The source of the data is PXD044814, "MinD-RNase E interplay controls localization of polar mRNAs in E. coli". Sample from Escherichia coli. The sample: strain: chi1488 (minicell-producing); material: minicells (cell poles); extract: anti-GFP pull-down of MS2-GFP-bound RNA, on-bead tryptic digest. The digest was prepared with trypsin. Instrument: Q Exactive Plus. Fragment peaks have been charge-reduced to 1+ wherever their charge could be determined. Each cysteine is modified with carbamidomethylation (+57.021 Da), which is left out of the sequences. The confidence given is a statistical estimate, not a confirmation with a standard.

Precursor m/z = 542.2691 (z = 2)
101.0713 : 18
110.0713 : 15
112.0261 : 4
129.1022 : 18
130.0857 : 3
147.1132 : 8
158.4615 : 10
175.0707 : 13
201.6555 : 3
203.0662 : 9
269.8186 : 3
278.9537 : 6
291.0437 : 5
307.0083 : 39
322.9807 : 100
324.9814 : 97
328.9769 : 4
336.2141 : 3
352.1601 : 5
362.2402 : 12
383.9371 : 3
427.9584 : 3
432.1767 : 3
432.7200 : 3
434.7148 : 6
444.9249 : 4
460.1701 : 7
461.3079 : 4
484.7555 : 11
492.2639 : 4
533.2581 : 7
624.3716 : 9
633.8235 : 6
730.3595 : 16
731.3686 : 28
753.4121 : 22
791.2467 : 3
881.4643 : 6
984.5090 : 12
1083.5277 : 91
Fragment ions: y_1 = 147.1132, y_3 = 362.2402, y_4 = 461.3079, y_5 = 624.3716, y_6 = 753.4121, y_7 = 881.4643, y_8^2 = 484.7555, b_2 = 203.0662, b_4 = 460.1701, y_1-H2O = 129.1022, y_1-NH3 = 130.0857, a_2 = 175.0707, parent-H2O^2 = 533.2581, parent = 1083.5277, immonium Q = 101.0713
Best hit: DSQEYVSKK (confidence 99%)
Modifications: none; Molecular formula: C46H74N12O18; Theoretical neutral mass: 1082.5244 Da; Cleavages seen: 7 of 8; Neutral mass: 1082.524 Da; Residues the ladder does not order: S7-K8